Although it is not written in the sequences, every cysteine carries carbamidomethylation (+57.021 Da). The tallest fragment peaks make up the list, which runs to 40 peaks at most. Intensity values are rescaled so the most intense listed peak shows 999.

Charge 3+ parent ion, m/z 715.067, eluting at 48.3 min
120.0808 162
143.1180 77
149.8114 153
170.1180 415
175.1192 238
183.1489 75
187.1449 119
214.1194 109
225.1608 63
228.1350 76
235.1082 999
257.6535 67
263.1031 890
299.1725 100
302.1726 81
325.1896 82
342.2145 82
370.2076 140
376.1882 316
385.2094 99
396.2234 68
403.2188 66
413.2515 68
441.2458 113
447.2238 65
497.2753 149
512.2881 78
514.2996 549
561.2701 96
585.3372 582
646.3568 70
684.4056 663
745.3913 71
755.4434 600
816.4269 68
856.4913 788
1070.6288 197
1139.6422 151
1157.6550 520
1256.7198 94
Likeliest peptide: DFLAGGIAAAVSK(hib)TAVAPIER 90%
Mods: hydroxyisobutyrylation on K13
Intensity explained: 83%
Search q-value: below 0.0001
Observed mass: 2142.179 Da
Peak identities: 235.1082 [a2] | 263.1031 [b2] | 856.4913 [y8] | 684.4056 [y6] | 755.4434 [y7] | 585.3372 [y5] | 514.2996 [y4] | 1157.6550 [y10] | 376.1882 [b3] | 175.1192 [y1] | 1070.6288 [y9] | 120.0808 [imm. F] | 1139.6422 [y10-H2O] | 497.2753 [y4-NH3] | 214.1194 [int AAA] | 299.1725 [int LAGG] | 385.2094 [int SK(hib)T-H2O] | 561.2701 [b6] | 1256.7198 [y11] | 302.1726 [int SK(hib)] | 228.1350 [int GGI] | 745.3913 [b8] | 816.4269 [b9] | 257.6535 [y4(2+)] | 403.2188 [int SK(hib)T] | 447.2238 [b4]

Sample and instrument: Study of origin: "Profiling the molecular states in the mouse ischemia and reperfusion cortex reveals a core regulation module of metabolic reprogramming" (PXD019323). Taxon: Mus musculus. The peptides result from digestion with trypsin. Spectra were acquired by HCD fragmentation; the instrument was Q Exactive Plus.